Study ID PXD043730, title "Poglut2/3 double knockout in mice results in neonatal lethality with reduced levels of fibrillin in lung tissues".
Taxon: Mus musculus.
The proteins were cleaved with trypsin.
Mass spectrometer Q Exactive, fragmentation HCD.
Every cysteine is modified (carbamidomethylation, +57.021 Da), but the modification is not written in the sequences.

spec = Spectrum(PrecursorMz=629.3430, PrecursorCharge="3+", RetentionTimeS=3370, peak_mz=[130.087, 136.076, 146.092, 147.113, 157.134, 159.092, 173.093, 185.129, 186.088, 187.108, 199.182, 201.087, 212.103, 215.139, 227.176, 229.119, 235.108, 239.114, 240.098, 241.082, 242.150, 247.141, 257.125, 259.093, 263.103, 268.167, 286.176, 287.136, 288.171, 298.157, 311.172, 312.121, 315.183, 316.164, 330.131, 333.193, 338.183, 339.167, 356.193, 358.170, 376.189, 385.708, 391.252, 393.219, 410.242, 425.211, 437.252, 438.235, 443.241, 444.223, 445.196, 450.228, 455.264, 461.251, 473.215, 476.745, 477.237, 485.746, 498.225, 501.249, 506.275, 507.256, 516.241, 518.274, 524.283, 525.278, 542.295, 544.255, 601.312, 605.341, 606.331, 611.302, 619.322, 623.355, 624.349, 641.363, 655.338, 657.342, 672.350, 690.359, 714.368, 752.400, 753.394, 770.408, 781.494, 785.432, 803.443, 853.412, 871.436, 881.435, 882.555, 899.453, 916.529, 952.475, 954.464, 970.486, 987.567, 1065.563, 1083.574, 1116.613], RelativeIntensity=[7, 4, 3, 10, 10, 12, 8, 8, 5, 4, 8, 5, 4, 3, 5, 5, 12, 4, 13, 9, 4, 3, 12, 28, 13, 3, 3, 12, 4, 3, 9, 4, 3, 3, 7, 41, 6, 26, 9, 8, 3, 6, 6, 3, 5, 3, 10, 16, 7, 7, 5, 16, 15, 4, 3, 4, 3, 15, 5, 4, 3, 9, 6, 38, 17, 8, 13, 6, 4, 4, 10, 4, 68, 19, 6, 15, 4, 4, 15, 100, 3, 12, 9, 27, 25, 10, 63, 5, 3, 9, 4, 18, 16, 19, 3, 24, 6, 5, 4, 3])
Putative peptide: QQVVSVEEALLATGQWK
Estimated confidence: near certain, 99%
Cleavages seen: 15 of 16
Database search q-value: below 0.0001
Protein match: Thrombospondin-1 (Thbs1, P35441)
Position in protein: 138-154
Taxon: Mus musculus
Identified fragments: {"y6": 690.36, "y5": 619.32, "y7": 803.44, "y2": 333.19, "y4": 518.27, "internal EE": 259.09, "b7": 770.41, "b3-NH3": 339.17, "b9": 970.49, "b9-H2O": 952.48, "b6-H2O": 623.36, "b8": 899.45, "b5-H2O": 524.28, "y8": 916.53, "b4-NH3": 438.24, "b6": 641.36, "y6-H2O": 672.35, "b4": 455.26, "b5": 542.30, "b2-NH3": 240.10, "b7-H2O": 752.40, "internal TGQ": 287.14, "b2": 257.13, "immonium W": 159.09, "y1": 147.11, "internal AL-CO": 157.13, "b4-H2O": 437.25, "y7-H2O": 785.43, "internal EE-H2O": 241.08, "b8-H2O": 881.44, "b3": 356.19, "internal AT": 173.09, "internal LL-CO": 199.18, "internal AL": 185.13, "internal EEA": 330.13, "y1-NH3": 130.09, "y3-H2O": 443.24, "y3-NH3": 444.22, "y9": 987.57, "b3-H2O": 338.18, "internal GQ": 186.09, "internal EA": 201.09, "b10-H2O": 1065.56, "internal SVEE": 445.20, "internal LL": 227.18, "internal VE": 229.12, "internal VS": 187.11, "internal EEA-H2O": 312.12, "y3": 461.25, "b10": 1083.57, "b2-H2O": 239.11, "y5-H2O": 601.31, "y4-NH3": 501.25, "internal VVS": 286.18, "y10": 1116.61, "internal VVS-H2O": 268.17, "y2-H2O": 315.18, "internal TGQW": 473.22, "y2-NH3": 316.16, "y7-H2O 2+": 393.22}